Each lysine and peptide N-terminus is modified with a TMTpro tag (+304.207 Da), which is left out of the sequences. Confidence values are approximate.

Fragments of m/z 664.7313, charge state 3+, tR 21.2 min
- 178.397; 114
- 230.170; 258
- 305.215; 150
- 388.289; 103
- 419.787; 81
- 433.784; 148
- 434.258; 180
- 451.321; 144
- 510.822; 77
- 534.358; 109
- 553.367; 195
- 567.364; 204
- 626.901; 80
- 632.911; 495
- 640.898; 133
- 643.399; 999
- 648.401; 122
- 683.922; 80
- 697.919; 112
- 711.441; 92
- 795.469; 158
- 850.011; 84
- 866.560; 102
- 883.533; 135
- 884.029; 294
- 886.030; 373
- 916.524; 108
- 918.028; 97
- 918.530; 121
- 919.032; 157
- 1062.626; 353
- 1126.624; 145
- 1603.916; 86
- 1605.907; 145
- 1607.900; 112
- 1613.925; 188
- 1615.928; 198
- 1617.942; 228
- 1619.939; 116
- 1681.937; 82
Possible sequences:
#1 EKPGIFNM[Oxidation]K, probability 0.99
Elemental formula: C72[13C]21H153N15[15N]6O23S | From protein: Acyl-CoA-binding protein (ACB1, P31787) | Taxon: Saccharomyces cerevisiae | Observed mass: 1991.172 Da | Order not fixed by the main ion series: P3-G4
Fragment ions: y1 at 451.321 | y7 at 1126.624 | b1 at 434.258 | b2 at 866.560 | b2(2+) at 433.784 | b4(2+) at 510.822 | b5(2+) at 567.364 | b6(2+) at 640.898 | b7(2+) at 697.919 | y2-CH4SO at 534.358 | y3-CH4SO at 648.401 | y4-CH4SO at 795.469 | y7-CH4SO at 1062.626 | p-CH4SO(3+) at 643.399 | tag ion at 305.215

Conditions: Organism(s): Saccharomyces cerevisiae. The study profiles proteome and phosphoproteome changes during S-phase progression and mitotic arrest in budding yeast. Triplicate cultures were synchronized in G1 with alpha factor and released into fresh medium (harvested at 30 and 40 min, early and late S-phase) or into nocodazole (harvested at 90 min, mitotic arrest). Samples were multiplexed with TMT isobaric tags. Sample conditions: strain: W303; material: cells; genotype: wild type; medium: YEPD (yeast extract, peptone, glucose); method: TMT isobaric labelling. Enzyme: trypsin. Frag. method: HCD.